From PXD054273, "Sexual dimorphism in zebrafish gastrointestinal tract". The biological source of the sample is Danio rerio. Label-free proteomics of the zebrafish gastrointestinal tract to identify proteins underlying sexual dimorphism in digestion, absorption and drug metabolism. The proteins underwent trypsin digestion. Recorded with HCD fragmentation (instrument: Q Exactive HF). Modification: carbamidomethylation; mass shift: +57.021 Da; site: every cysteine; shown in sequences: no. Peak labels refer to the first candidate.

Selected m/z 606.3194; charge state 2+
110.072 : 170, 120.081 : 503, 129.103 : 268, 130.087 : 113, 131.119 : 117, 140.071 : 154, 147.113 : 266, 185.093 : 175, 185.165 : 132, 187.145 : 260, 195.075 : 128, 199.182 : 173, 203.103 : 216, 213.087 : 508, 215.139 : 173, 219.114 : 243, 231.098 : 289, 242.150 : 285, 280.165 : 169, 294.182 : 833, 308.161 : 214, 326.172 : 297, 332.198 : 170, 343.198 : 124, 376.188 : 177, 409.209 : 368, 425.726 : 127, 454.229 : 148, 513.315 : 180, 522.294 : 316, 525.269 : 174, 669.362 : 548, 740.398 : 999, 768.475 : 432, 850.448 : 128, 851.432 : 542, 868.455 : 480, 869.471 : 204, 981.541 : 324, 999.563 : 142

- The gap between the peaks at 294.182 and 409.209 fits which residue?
  A gap of 115.027 fits aspartate (D), residue mass 115.027.

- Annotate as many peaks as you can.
  740.40 = y6, 294.18 = y2, 669.36 = y5, 851.43 = y7-NH3, 213.09 = b2-H2O, 120.08 = Imm-F, 868.46 = y7, 409.21 = y3, 981.54 = y8, 522.29 = y4, 326.17 = b3-H2O, 231.10 = b2, 242.15 = internal IQ, 129.10 = y1-H2O, 147.11 = y1, 187.15 = internal TI-CO, 219.11 = internal AF, 203.10 = a2, 376.19 = internal FLD, 525.27 = b5-H2O, 215.14 = internal TI, 332.20 = internal AFL, 454.23 = b4-H2O, 850.45 = y7-H2O, 425.73 = y7-H2O²⁺, 343.20 = internal TIQ, 130.09 = y1-NH3

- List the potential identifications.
  ETIQAFLDFK
Estimated probability: 0.99